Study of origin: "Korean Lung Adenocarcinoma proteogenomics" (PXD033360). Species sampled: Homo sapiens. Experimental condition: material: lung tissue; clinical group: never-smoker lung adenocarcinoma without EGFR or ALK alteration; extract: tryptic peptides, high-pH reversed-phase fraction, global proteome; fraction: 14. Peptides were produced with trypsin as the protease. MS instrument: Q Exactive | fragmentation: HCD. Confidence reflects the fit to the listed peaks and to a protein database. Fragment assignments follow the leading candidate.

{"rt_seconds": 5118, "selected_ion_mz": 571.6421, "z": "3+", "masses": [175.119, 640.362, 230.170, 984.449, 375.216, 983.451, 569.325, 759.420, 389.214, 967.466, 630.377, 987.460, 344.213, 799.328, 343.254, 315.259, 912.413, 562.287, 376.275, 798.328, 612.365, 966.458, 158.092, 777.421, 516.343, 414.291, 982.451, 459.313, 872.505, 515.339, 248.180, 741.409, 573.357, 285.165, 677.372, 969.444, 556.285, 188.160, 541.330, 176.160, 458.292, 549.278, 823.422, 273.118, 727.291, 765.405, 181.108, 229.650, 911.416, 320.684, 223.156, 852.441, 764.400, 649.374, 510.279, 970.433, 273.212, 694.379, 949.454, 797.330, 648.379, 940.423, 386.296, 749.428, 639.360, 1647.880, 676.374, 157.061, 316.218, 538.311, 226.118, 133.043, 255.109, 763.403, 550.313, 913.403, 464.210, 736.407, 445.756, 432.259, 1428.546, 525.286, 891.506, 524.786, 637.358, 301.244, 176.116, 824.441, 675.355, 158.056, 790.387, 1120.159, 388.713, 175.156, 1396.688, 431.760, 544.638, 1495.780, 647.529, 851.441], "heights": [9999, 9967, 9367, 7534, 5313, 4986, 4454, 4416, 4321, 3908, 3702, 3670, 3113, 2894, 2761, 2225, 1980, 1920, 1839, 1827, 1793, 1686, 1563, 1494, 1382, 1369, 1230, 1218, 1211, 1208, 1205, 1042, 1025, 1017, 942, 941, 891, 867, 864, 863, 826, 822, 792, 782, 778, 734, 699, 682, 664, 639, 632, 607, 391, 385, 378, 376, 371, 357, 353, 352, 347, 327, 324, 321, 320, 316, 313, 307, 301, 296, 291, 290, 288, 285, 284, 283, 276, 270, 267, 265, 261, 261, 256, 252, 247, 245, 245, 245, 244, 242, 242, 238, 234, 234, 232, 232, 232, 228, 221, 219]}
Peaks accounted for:
  230.170 whole tag
  316.218 a1
  344.213 b1
  376.275 y1
  389.214 b5^2+
  445.756 b6^2+
  459.313 y2-64
  510.279 b7^2+
  541.330 a3
  550.313 parent-64^3+
  569.325 b3
  573.357 y3-64
  612.365 a4
  630.377 y4-64
  637.358 y3
  640.362 b4
  694.379 y4
  749.428 a5
  759.420 y5-64
  777.421 b5
  823.422 y5
  872.505 y6-64
Proposed peptide: [TMT6plex]-NPQAHIEGNM[Oxidation]K[TMT6plex]
P(correct): 99%
Competing matches: none
Mods: a TMT 6/10/11-plex tag on the N-terminus, oxidation on M10 and a TMT 6/10/11-plex tag on K11
Theoretical neutral mass: 1711.9081 Da
Protein match: GDP-mannose 4,6 dehydratase (GMDS, O60547)
Position in protein: 71-81
Protein's organism: Homo sapiens
Observed mass: 1711.904 Da